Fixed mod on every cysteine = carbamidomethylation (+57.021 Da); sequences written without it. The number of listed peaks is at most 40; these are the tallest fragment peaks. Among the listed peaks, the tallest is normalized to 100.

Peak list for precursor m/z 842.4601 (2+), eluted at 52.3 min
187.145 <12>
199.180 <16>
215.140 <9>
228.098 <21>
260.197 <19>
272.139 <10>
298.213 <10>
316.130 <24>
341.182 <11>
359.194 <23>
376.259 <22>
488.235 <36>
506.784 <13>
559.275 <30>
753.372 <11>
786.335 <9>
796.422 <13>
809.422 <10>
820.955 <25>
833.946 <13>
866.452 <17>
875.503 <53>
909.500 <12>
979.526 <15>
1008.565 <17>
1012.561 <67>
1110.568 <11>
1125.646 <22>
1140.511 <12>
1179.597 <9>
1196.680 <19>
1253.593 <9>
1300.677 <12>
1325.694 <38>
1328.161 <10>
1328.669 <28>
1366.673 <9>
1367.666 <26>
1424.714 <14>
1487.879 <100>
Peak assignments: y9 1012.561, y8 875.503, b4 488.235, b5 559.275, b3 359.194, y10 1125.646, b2-H2O 228.098, y11 1196.680, y2 260.197, b8 866.452, b9 979.526, b13 1424.714, y9^2+ 506.784, precursor-NH3^2+ 833.946, internal TI-CO 187.145, b10 1110.568, b3-H2O 341.182, b7 809.422, internal TI 215.140, b11-H2O 1179.597
Top hit: (+43.01)-TTIEAIHGLMSQVIK, 0.99
Formula: C73H126N20O23S; Theoretical neutral mass: 1682.9025 Da; Intensity explained: 51%; From protein: COP9 signalosome complex subunit 5 (COPS5, Q92905); Order not fixed by the main ion series: T1-I3, S11-V13, I14-K15

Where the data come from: Sample from Homo sapiens. Conditions of this sample: run type: fraction series; material: cell lysate tryptic digest; method: 2D SCX-RP UHPLC-MS/MS, short gradients; fraction: SCX 20 mM salt step. Digestion of the proteins employed trypsin. MS2 fragmentation method: HCD.